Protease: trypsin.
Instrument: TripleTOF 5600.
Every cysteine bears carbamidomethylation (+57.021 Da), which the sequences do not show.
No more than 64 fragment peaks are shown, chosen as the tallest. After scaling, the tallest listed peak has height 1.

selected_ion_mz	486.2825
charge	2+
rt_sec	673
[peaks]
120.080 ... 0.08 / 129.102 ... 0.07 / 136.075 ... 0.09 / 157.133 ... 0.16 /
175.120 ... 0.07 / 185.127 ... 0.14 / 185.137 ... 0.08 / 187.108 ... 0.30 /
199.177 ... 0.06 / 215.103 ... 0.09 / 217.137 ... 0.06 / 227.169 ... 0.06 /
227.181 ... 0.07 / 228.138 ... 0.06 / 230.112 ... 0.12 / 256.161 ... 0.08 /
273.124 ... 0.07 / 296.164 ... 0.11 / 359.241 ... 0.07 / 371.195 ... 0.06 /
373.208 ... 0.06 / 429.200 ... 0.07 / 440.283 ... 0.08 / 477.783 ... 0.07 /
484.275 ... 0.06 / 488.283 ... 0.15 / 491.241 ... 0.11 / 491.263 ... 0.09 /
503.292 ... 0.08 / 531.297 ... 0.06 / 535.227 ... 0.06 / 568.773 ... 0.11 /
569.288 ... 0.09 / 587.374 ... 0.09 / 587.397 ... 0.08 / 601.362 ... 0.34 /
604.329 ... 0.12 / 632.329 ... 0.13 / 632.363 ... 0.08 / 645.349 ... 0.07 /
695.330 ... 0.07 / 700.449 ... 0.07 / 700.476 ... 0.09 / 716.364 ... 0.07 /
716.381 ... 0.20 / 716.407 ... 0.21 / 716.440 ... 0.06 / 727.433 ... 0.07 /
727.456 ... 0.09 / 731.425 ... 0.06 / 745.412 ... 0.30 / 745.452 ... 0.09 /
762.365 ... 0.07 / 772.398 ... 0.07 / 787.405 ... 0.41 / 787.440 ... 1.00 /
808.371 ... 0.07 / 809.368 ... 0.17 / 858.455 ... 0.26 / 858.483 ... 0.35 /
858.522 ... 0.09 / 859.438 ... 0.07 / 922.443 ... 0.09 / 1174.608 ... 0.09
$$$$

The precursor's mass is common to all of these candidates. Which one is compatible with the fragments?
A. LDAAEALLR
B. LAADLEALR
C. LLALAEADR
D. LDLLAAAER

B, LAADLEALR. Matching the b and y ions to the spectrum gives 4 for A, 11 for B, 2 for C and 2 for D.

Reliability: 0.99
Peak annotations:
y7: 787.440
y5: 601.362
y8: 858.455
y6: 716.381
a2: 157.133
y4: 488.283
b2: 185.127
b3: 256.161
y3: 359.241
int ADLE: 429.200
y1: 175.120
b5: 484.275
b4: 371.195